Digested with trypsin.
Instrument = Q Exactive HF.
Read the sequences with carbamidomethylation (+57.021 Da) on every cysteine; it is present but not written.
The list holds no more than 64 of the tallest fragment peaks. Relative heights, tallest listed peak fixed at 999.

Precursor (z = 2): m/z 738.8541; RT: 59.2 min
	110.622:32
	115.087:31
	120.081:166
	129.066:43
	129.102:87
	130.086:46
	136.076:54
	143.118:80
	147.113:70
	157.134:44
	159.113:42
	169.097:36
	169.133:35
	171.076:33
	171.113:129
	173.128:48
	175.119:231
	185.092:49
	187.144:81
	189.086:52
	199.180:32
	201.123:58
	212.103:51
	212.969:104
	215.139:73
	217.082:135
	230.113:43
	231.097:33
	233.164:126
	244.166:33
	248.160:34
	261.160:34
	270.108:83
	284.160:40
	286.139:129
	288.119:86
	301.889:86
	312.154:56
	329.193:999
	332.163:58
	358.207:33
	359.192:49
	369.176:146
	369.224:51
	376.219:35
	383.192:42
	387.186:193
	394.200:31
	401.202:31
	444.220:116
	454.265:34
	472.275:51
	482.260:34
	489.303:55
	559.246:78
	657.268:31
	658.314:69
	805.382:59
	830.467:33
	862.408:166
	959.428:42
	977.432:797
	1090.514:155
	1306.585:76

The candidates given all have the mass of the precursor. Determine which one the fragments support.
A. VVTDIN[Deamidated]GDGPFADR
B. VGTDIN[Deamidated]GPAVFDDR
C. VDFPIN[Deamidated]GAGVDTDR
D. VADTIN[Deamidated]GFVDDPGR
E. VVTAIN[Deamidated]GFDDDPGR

D, that is, VADTIN[Deamidated]GFVDDPGR. The number of matched b and y ions is 1 for A, 2 for B, 1 for C, 13 for D and 4 for E.

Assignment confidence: 99%
Interpreted peaks:
y_1	175.119
y_3	329.193
y_4	444.220
y_5	559.246
y_6	658.314
y_7	805.382
y_8	862.408
y_9	977.432
y_10	1090.514
y_12	1306.585
b_2	171.113
b_3	286.139
b_4	387.186
y_9-H2O	959.428
b_4-H2O	369.176
b_5-H2O	482.260
a_2	143.118
a_4	359.192
internal TI-CO	187.144
internal DT-CO	189.086
internal TI	215.139
internal DT	217.082
internal DPG	270.108
internal ADT	288.119
internal ADTI	401.202
imm F	120.081